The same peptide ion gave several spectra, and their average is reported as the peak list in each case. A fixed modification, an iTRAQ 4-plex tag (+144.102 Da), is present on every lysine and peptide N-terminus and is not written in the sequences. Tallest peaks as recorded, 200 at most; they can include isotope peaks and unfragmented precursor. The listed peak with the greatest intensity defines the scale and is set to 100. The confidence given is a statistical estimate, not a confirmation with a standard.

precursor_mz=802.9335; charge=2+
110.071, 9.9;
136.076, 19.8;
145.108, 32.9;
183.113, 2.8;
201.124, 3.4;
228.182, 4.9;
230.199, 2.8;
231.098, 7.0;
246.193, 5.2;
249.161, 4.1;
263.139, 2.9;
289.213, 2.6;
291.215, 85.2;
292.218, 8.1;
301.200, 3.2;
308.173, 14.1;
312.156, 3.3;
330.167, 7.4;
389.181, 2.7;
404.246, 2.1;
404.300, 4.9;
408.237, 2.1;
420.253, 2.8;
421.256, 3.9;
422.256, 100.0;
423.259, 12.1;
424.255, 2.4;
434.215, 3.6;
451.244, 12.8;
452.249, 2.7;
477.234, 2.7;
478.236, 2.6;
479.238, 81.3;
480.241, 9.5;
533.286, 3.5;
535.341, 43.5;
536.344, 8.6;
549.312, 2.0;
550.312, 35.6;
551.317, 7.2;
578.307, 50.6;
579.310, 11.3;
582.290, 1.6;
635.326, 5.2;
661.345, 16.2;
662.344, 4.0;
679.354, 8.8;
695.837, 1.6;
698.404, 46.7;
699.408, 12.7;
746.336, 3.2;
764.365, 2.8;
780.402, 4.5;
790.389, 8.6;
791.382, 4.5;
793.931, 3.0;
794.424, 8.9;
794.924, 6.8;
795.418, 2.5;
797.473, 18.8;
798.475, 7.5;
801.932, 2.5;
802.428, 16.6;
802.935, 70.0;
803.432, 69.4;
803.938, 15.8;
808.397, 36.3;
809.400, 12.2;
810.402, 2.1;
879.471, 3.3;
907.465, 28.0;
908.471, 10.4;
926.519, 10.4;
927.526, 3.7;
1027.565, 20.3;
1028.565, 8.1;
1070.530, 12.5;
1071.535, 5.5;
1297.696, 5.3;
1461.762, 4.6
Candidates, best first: {"YGNVTEVYIMK": "99%"}
Modifications: only the fixed ones; Molecular formula: C68[13C]6H117N15[15N]2O20S; Theoretical neutral mass: 1603.8524 Da; Bond coverage: 9 of 10
Assignments: [(136.076, "Imm-Y"), (145.108, "intact tag"), (183.113, "int. VT-H2O"), (201.124, "int. VT"), (231.098, "int. TE"), (263.139, "int. VY"), (291.215, "y1"), (292.218, "y1 iso1"), (308.173, "b1"), (312.156, "int. VTE-H2O"), (330.167, "int. VTE"), (404.246, "y2-H2O"), (422.256, "y2"), (423.259, "y2 iso1"), (451.244, "a3"), (452.249, "a3 iso1"), (479.238, "b3"), (480.241, "b3 iso1"), (535.341, "y3"), (536.344, "y3 iso1"), (550.312, "a4"), (551.317, "a4 iso1"), (578.307, "b4"), (579.310, "b4 iso1"), (661.345, "b5-H2O"), (662.344, "b5-H2O iso1"), (679.354, "b5"), (698.404, "y4"), (699.408, "y4 iso1"), (780.402, "a6"), (790.389, "b6-H2O"), (791.382, "b6-H2O iso1"), (793.931, "p-H2O 2+"), (794.424, "p-NH3 2+"), (794.924, "p-NH3 2+ iso1"), (795.418, "p-NH3 2+ iso2"), (797.473, "y5"), (798.475, "y5 iso1"), (802.935, "p 2+"), (803.432, "p 2+ iso1"), (803.938, "p 2+ iso2"), (808.397, "b6"), (809.400, "b6 iso1"), (810.402, "b6 iso2"), (879.471, "a7"), (907.465, "b7"), (908.471, "b7 iso1"), (926.519, "y6"), (927.526, "y6 iso1"), (1027.565, "y7"), (1028.565, "y7 iso1"), (1070.530, "b8"), (1071.535, "b8 iso1"), (1297.696, "y10")]

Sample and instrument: Species of origin: Plasmodium falciparum. Fragmentation type: HCD.